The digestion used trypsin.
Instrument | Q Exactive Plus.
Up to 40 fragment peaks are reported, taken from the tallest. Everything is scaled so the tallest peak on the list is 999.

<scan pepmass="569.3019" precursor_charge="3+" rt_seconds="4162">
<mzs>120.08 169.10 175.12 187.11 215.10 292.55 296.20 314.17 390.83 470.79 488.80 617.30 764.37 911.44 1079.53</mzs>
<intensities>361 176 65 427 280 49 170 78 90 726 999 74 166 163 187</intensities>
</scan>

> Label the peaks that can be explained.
[(175.12, "y1"), (617.30, "y5"), (764.37, "y6"), (911.44, "y7"), (1079.53, "y9"), (215.10, "b2"), (314.17, "b3"), (187.11, "a2"), (169.10, "int PA"), (120.08, "F immonium")]

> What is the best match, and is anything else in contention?
#1 DVVITVPAFFNQAER (99%)